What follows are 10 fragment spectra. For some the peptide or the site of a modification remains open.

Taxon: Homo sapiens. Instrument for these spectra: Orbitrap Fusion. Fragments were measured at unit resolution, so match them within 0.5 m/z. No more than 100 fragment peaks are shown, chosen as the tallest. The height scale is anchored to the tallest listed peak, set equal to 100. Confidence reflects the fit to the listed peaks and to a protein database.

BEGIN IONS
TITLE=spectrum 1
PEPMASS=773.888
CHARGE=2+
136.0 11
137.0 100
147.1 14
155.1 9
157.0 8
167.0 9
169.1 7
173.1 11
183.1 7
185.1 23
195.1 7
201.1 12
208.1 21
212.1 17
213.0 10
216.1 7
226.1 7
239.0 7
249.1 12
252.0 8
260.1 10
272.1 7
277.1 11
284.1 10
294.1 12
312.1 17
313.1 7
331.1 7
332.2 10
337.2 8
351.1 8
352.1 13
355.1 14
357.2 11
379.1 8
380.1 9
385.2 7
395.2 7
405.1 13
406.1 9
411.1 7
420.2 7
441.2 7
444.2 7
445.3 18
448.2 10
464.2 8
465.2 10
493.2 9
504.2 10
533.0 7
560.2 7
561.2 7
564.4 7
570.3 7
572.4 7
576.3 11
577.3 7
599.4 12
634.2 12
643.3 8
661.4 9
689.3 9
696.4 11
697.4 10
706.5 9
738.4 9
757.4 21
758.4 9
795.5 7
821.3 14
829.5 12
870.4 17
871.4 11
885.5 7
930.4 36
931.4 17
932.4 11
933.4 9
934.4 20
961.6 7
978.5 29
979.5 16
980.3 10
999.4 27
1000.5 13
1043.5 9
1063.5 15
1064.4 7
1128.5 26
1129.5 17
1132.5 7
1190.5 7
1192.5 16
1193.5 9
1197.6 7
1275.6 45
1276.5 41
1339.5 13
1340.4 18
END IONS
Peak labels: no assignments
Best hit: unknown

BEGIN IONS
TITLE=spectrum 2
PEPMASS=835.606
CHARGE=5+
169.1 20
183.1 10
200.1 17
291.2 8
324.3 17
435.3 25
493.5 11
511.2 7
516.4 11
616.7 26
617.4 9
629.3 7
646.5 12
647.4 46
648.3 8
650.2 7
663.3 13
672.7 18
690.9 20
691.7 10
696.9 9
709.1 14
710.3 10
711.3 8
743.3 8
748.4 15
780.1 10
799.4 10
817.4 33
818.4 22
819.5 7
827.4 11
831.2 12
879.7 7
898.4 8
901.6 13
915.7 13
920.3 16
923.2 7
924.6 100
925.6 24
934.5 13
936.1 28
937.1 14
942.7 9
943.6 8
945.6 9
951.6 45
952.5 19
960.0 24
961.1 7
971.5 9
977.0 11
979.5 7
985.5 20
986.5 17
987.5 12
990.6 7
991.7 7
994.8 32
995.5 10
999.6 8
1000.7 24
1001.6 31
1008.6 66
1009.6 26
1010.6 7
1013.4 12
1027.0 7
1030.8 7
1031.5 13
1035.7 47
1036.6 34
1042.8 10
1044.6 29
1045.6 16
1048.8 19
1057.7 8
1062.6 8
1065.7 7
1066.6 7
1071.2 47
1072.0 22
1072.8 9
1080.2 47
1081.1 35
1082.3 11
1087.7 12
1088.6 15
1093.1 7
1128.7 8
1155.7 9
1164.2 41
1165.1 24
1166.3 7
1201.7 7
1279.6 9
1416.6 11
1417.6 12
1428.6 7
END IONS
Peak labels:
183.1: b2-NH3
200.1: b2
324.3: y5++
435.3: y3
516.4: y9++
629.3: y5-H2O
647.4: y5
648.3: y5 iso1
709.1: b15++
748.4: y6
817.4: y7-H2O
818.4: y7-H2O iso1
879.7: b18++
898.4: b10
920.3: y28+++
923.2: b19++
924.6: y18++
934.5: y8
951.6: b20++
960.0: y19++ or y29-H2O+++
995.5: b11
1008.6: y20++
1031.5: y9
1048.8: b34+++
1071.2: b23-H2O++
1080.2: b23++
1087.7: y22++
1088.6: y10
1093.1: y33+++
1164.2: b25++
1279.6: b14
1416.6: b15
1417.6: b15 iso1
1428.6: y14
Best hit: AQASGSAHSTPNLGHPEDSGVSAPAPGK(+8.01)EEGGPGPVSTPDNR(+10.01)K(+8.01)
How sure: 99%

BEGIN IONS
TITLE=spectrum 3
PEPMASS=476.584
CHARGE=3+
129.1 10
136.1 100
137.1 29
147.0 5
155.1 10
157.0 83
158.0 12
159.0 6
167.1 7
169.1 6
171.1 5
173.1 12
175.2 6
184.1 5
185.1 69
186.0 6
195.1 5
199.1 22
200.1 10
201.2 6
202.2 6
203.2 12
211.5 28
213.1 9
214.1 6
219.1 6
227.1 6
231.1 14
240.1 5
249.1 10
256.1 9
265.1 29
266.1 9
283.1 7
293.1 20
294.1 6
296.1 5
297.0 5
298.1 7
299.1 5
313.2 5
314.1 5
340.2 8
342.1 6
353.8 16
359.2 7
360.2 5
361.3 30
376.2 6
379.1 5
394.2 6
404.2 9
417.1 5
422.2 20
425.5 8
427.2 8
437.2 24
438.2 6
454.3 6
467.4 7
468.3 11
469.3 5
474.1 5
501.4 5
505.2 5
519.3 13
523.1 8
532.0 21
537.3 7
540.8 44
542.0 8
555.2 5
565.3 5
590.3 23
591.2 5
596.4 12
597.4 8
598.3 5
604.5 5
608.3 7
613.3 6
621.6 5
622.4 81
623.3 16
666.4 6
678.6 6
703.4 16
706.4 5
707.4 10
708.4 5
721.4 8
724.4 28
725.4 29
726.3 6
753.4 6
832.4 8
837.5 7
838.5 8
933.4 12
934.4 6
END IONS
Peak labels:
136.1: Imm-Y
157.0: a2
185.1: y1 or b2
361.3: y6++
404.2: y3-H2O
422.2: y3
437.2: b8-H2O++
519.3: y4-H2O
537.3: y4
540.8: y9++
590.3: y5-H2O
591.2: y5-H2O iso1
608.3: y5
622.4: y10++ or b11++
707.4: b6
708.4: b6 iso1
721.4: y6
Best hit: ALYETELADAR(+10.01)R(+10.01)
How sure: 99%

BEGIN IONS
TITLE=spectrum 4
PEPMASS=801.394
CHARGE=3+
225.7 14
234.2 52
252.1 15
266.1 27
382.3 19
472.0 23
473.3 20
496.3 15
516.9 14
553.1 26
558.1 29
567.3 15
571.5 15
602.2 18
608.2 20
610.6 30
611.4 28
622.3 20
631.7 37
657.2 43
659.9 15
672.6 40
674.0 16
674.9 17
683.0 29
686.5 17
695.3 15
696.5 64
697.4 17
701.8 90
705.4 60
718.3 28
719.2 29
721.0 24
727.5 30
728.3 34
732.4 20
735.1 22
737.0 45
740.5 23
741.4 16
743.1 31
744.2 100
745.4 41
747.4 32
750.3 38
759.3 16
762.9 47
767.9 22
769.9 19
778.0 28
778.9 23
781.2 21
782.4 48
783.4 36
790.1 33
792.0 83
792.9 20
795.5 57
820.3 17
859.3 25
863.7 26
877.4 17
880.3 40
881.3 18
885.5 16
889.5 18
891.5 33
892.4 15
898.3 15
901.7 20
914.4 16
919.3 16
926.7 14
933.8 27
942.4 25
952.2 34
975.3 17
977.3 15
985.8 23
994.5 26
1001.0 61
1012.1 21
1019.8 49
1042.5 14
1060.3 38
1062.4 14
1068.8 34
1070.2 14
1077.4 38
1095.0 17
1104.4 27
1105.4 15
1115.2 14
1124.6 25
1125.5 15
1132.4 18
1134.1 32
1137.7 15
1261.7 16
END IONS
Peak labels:
266.1: y2-NH3
558.1: y5 or b10-H2O++
571.5: y10++
602.2: b5
631.7: b11++
744.2: y7
745.4: y7 iso1
795.5: parent-H2O+++
880.3: y8
881.3: y8 iso1
889.5: b8
994.5: y9
1019.8: y18++
1077.4: y19++
1132.4: b10
1261.7: b11
Best hit: K(+8.01)INHTASENEEFNK(+8.01)GESTSQK(+8.01)
How sure: 99%

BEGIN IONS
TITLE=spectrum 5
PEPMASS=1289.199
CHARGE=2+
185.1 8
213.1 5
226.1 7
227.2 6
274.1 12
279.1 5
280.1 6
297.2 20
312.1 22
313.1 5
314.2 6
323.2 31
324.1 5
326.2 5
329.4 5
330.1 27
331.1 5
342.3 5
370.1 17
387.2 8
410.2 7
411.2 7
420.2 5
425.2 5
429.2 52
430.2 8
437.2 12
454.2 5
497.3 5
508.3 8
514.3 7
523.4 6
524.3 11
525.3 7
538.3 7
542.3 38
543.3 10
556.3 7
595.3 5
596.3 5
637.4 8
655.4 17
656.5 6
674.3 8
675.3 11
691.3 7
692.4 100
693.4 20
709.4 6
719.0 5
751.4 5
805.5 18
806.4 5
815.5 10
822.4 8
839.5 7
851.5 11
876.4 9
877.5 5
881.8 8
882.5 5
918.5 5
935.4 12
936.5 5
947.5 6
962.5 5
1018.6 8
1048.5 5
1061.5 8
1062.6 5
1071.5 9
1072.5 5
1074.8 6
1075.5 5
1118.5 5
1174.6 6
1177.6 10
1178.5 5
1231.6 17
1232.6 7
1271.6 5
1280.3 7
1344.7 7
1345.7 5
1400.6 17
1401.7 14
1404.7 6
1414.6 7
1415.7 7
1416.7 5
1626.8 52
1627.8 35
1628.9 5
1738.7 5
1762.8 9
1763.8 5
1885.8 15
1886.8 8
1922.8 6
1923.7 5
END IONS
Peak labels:
226.1: y2
312.1: b3-H2O
323.2: y3
330.1: b3
411.2: b4-H2O
420.2: y4-NH3
429.2: b4
430.2: b4 iso1
437.2: y4
508.3: y5
514.3: a5
524.3: b5-H2O
542.3: b5
543.3: b5 iso1
595.3: y6
637.4: b6-H2O
655.4: b6
656.5: b6 iso1
674.3: y7-H2O
675.3: y7-NH3
692.4: y7
693.4: y7 iso1
805.5: y8
806.4: y8 iso1
815.5: b7
851.5: b15++
876.4: y9
877.5: y9 iso1
881.8: y17++
947.5: y10
1018.6: y19++
1048.5: b9
1061.5: y11
1062.6: y11 iso1
1071.5: b20++
1174.6: y12
1177.6: b10
1178.5: b10 iso1
1231.6: y23++
1280.3: parent-H2O++
1400.6: y14
1401.7: y14 iso1
1626.8: y16
1627.8: y16 iso1
1762.8: y17
1763.8: y17 iso1
Best hit: DTIVLLC(+57.02)K(+8.01)PEPELNAAIPSANPAK(+8.01)
How sure: 99%

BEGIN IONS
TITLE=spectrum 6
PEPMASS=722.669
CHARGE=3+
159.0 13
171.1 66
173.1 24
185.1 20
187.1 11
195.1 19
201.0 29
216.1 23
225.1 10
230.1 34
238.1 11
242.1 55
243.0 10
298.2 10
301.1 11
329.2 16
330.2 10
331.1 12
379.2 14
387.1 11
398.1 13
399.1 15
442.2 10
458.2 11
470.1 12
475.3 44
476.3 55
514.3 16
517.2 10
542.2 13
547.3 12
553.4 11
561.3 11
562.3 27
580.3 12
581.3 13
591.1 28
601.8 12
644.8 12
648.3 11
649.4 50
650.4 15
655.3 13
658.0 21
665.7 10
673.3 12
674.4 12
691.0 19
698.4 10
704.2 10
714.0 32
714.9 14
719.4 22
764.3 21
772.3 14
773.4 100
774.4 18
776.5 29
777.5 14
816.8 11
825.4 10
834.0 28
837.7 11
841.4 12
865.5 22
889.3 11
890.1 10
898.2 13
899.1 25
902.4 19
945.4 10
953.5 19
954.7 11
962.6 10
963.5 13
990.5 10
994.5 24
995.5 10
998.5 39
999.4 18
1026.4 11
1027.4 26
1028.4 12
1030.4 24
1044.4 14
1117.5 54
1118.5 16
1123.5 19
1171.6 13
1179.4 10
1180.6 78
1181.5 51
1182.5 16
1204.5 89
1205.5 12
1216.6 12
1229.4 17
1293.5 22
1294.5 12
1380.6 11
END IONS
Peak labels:
171.1: b2
242.1: b3
475.3: y4
562.3: y5
649.4: y6
650.4: y6 iso1
691.0: y13++
719.4: y14++
764.3: y7
776.5: y15++
834.0: y16++
865.5: y8
994.5: y9
995.5: y9 iso1
998.5: y19++
1123.5: y10
1180.6: y11
1181.5: y11 iso1
1293.5: y12
1294.5: y12 iso1
1380.6: y13
Best hit: AVAEEDNGSIGEETDSSPGR(+10.01)K(+8.01)
How sure: 99%

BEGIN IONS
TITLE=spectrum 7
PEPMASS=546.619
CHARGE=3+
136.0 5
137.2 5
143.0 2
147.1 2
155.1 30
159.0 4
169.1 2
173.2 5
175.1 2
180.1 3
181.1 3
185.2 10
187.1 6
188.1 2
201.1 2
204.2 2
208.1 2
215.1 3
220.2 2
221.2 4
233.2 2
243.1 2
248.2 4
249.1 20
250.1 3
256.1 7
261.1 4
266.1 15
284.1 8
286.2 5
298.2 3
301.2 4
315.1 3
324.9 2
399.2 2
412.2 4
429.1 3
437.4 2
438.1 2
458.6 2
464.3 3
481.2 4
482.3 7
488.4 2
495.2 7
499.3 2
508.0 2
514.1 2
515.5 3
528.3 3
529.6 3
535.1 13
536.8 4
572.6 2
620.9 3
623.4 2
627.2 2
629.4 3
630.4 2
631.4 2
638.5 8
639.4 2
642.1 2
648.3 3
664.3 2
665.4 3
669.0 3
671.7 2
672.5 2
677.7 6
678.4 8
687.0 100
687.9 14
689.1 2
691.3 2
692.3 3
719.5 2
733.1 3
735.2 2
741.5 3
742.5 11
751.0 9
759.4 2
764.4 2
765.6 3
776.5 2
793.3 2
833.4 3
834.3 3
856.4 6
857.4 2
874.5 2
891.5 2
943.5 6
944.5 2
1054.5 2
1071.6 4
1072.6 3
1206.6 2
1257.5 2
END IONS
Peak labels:
159.0: Imm-W
185.2: y1
248.2: b2-H2O
249.1: b2-NH3
266.1: b2
464.3: y4-H2O
482.3: y4
638.5: y10++
648.3: y5
687.0: y11++
751.0: y12++
874.5: y7
Best hit: HQPWQSPER(+10.01)PLSR(+10.01)
How sure: 99%

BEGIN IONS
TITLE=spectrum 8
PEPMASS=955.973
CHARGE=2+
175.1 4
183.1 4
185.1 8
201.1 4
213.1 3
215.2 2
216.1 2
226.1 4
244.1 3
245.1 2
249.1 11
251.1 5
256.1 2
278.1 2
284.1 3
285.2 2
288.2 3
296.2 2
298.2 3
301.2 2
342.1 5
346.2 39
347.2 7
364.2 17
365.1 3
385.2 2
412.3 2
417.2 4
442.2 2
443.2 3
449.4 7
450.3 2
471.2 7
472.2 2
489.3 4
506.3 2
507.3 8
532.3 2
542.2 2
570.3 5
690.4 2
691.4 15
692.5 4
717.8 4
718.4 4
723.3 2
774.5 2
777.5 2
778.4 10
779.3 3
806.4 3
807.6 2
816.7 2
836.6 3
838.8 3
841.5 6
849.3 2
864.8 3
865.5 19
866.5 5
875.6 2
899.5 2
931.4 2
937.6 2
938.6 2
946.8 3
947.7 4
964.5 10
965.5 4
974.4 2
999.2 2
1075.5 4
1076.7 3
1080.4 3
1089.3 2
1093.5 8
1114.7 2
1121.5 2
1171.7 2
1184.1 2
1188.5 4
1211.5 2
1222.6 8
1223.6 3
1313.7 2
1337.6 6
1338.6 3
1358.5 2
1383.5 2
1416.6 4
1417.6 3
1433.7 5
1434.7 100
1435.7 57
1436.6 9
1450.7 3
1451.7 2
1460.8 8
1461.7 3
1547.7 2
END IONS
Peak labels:
183.1: b2-H2O
185.1: y1
201.1: b2
296.2: y2-NH3
346.2: b3-H2O
364.2: b3
365.1: b3 iso1
489.3: y4-H2O
507.3: y4
691.4: y6
692.5: y6 iso1
778.4: y7
779.3: y7 iso1
865.5: y8
866.5: y8 iso1
964.5: y9
965.5: y9 iso1
1075.5: y10-H2O
1076.7: y10-H2O iso1
1093.5: y10
1222.6: y11
1223.6: y11 iso1
1337.6: y12
1338.6: y12 iso1
1416.6: y13-H2O
1434.7: y13
1435.7: y13 iso1
1547.7: y14
Best hit: ISYIPDEEVSSPSPPQR(+10.01)
How sure: 99%

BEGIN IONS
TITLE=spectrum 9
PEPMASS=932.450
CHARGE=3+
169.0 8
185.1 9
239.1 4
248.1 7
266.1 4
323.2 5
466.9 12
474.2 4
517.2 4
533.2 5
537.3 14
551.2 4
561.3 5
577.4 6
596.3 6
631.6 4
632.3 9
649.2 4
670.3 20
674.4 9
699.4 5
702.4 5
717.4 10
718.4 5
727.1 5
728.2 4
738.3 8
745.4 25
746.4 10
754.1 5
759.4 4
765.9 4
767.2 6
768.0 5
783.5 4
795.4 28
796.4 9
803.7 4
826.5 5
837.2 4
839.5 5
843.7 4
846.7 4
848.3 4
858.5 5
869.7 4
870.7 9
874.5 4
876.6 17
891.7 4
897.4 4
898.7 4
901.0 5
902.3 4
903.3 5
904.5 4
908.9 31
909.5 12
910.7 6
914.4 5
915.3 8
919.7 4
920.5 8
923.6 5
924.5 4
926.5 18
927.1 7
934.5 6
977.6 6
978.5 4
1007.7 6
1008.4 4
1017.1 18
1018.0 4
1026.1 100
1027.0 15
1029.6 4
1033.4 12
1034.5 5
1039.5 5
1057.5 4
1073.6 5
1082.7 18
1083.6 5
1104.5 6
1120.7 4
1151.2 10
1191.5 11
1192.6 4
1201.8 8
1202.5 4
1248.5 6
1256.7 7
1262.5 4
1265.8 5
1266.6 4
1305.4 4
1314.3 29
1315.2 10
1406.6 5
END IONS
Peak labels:
169.0: b2
185.1: y1
266.1: b3
466.9: y10++
537.3: y5
632.3: b6
717.4: a7
738.3: y8
745.4: b7
746.4: b7 iso1
795.4: y9
796.4: y9 iso1
826.5: y19++
876.6: y29+++
908.9: y30+++
914.4: y10-H2O
915.3: y10-NH3
926.5: parent-H2O+++
1017.1: y24-H2O++
1026.1: y24++
1033.4: y11
1034.5: y11 iso1
1039.5: b11-H2O
1057.5: b11
1082.7: y25++
1104.5: y12
1151.2: y26++
1191.5: y13
1201.8: y27++
1262.5: y14
1265.8: y28++
1314.3: y29++
1406.6: y16
Best hit: APPQTHLPSGASSGTGSASATHGGGSPPGTR(+10.01)
How sure: 99%

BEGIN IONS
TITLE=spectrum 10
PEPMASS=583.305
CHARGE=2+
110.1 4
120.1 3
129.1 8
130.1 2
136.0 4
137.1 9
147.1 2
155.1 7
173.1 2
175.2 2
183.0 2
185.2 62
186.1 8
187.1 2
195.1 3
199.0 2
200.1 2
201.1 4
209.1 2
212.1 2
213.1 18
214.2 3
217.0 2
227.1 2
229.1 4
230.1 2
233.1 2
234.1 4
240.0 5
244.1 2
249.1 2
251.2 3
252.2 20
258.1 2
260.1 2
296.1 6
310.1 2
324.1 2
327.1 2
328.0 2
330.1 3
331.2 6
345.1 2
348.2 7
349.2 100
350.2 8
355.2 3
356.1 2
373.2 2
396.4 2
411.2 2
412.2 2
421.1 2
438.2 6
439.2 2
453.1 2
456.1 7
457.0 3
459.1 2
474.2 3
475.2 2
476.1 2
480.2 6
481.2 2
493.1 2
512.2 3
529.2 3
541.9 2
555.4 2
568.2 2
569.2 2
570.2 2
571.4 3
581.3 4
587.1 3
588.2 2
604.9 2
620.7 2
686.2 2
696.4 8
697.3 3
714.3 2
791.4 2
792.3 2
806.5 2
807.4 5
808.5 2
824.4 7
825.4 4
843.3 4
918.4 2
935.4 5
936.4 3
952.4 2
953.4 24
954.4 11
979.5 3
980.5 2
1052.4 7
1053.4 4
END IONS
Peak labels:
137.1: y1-H2O
155.1: y1
185.2: a2
195.1: b2-H2O
213.1: b2
234.1: y2-H2O
252.2: y2
331.2: y3-H2O
349.2: y3
350.2: y3 iso1
480.2: y4
481.2: y4 iso1
568.2: b5-NH3
581.3: y5
696.4: y6
697.3: y6 iso1
807.4: y7-NH3
808.5: y7-NH3 iso1
824.4: y7
825.4: y7 iso1
935.4: y8-H2O
953.4: y8
954.4: y8 iso1
1052.4: y9
1053.4: y9 iso1
Best hit: IVEQDTMPPK(+8.01)
How sure: 99%